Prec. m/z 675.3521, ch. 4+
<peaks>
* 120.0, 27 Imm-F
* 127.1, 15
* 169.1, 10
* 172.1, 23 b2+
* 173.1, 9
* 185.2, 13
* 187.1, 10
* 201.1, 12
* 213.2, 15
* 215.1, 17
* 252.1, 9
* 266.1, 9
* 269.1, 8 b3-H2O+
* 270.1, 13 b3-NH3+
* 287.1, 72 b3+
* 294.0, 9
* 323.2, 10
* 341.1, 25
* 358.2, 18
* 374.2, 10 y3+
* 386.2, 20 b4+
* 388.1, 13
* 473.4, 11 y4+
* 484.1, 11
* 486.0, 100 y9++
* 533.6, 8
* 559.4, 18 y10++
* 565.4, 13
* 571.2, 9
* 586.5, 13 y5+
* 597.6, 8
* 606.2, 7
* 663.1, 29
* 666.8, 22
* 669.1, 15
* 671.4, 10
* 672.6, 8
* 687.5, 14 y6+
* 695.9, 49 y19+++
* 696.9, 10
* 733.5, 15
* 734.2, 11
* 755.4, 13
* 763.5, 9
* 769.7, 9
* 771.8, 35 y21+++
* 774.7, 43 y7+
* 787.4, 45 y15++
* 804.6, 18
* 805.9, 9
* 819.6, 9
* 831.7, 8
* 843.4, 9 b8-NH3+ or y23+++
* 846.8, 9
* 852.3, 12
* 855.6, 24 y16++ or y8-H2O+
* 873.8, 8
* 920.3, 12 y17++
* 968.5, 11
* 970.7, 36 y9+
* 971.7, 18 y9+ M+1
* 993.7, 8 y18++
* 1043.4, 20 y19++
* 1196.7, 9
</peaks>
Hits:
  GNDVDIVFEHPGEATFPVSTLVAKR 99%
Modified residues: none | Molecular formula: C121H188N32O38 | Theoretical neutral mass: 2697.3762 Da | Bonds covered: 14 of 24 | Measured neutral mass: 2697.379 Da

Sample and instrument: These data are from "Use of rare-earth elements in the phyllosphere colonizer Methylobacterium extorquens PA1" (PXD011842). Sampled organism(s): Methylorubrum extorquens PA1. Sample conditions: strain: PA1; material: bacterial cells. Protease used: trypsin. MS instrument: Orbitrap Fusion | fragmentation: HCD. Fragment tolerance: 0.5 m/z.